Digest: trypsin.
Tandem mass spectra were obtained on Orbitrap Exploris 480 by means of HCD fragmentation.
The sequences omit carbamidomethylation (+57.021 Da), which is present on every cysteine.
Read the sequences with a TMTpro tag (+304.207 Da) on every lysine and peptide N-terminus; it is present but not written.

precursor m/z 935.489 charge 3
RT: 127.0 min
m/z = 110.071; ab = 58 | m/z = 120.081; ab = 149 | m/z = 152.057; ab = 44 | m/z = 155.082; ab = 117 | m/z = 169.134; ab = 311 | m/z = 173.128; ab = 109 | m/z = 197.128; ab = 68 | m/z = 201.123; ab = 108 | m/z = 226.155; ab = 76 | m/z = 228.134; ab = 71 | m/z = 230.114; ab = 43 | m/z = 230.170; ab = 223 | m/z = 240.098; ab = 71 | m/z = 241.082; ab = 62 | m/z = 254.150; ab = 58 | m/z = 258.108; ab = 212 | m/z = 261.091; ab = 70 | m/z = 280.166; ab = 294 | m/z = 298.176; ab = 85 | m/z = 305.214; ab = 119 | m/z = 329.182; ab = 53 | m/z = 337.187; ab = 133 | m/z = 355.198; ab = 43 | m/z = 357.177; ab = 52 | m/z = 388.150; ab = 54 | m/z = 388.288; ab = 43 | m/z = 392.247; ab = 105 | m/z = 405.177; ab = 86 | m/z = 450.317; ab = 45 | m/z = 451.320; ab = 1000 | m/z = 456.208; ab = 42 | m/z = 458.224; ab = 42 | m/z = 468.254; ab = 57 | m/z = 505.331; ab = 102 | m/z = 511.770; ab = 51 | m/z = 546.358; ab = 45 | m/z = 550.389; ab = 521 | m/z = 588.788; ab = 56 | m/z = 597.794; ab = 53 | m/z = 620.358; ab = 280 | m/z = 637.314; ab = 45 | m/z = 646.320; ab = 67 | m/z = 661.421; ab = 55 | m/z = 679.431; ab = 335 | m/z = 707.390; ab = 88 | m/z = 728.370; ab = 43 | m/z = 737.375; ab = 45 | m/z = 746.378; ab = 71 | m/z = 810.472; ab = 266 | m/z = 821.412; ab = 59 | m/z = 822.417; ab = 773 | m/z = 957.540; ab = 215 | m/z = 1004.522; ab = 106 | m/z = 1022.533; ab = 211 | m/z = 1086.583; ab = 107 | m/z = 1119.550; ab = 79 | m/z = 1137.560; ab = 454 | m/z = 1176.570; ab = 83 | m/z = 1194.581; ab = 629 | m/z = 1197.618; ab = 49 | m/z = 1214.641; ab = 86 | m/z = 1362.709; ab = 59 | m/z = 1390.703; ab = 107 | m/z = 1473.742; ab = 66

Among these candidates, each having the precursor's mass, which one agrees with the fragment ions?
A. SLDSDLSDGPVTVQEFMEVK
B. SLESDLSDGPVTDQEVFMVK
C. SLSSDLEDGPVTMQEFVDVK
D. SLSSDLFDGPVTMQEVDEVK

Option: A; peptide: SLDSDLSDGPVTVQEFMEVK. In terms of matched b and y ions, the counts are 16 for A, 4 for B, 4 for C and 5 for D.

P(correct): 0.99
Peaks accounted for: 451.320 (y1) | 822.417 (b5) | 1194.581 (b9) | 550.389 (y2) | 1137.560 (b8) | 679.431 (y3) | 169.134 (internal-PV-28) | 280.166 (internal-PVT-18) | 620.358 (b3) | 810.472 (y4) | 957.540 (y5) | 258.108 (internal-QE) | 1022.533 (b7) | 120.081 (imm F) | 305.214 (intact tag) | 155.082 (internal-GP) | 173.128 (internal-LS-28) | 201.123 (internal-LS) | 1390.703 (b11) | 1086.583 (y6) | 1004.522 (b7-18) | 392.247 (b1) | 505.331 (b2) | 707.390 (b4) | 1214.641 (y7) | 405.177 (internal-QEF) | 298.176 (internal-PVT) | 1176.570 (b9-18) | 1119.550 (b8-18) | 240.098 (internal-QE-18) | 228.134 (internal-VQ) | 261.091 (internal-ME) | 197.128 (internal-PV) | 1473.742 (b12-18) | 1362.709 (a11) | 254.150 (internal-GPV) | 661.421 (y3-18) | 329.182 (internal-TVQ) | 357.177 (internal-VQE) | 1197.618 (y7-17) | 355.198 (internal-GPVT) | 230.114 (internal-QE-28) | 458.224 (internal-TVQE)